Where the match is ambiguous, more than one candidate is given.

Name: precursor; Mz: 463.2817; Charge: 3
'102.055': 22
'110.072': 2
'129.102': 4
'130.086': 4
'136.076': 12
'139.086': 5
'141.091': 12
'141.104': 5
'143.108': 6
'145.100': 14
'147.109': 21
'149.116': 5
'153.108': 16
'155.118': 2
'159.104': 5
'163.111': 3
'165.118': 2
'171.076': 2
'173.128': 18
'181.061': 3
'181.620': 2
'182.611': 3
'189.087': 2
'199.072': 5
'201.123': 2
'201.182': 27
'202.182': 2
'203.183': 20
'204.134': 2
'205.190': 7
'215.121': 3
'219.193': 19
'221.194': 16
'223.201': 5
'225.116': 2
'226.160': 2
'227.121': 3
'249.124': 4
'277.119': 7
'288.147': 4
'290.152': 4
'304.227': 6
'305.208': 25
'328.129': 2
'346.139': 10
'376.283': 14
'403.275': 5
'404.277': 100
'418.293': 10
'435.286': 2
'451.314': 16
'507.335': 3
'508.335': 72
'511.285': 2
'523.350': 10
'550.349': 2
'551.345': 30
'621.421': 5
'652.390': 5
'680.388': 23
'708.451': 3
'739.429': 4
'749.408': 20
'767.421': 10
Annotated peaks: [(451.314, "y1 +K(itraq8)"), (226.160, "y1²⁺"), (508.335, "y2 +G"), (621.421, "y3 +I"), (708.451, "y4 +S"), (404.277, "b1 +(itraq8)-V"), (551.345, "b2 +F"), (680.388, "b3 +E"), (767.421, "b4 +S"), (749.408, "b4-H2O"), (376.283, "a1"), (523.350, "a2"), (652.390, "a3"), (739.429, "a4"), (173.128, "internal-SI-CO"), (201.123, "internal-SI"), (249.124, "internal-FE-CO"), (277.119, "internal-FE"), (102.055, "immonium E"), (305.208, "intact tag")]
Potential peptides:
  (itraq8)-VFESIGK(itraq8) (0.98)
Modifications: an iTRAQ 8-plex tag on the N-terminus and an iTRAQ 8-plex tag on K7
Formula: C50[13C]14H106N14[15N]2O17
Calculated monoisotopic mass: 1386.8332 Da
Precursor mass error: -7.2 ppm
Share of listed intensity explained: 58%
Backbone bonds with an ion: 6 of 6
Measured neutral mass: 1386.823 Da

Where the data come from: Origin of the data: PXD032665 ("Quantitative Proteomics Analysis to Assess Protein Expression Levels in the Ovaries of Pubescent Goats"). In terms of species, the sample is from Capra hircus. Sample conditions: strain: Anhui white goat; material: ovary; itraq mix: prepubertal and pubertal ovaries. Digestion: trypsin. Mass spectrometer used: Q Exactive HF.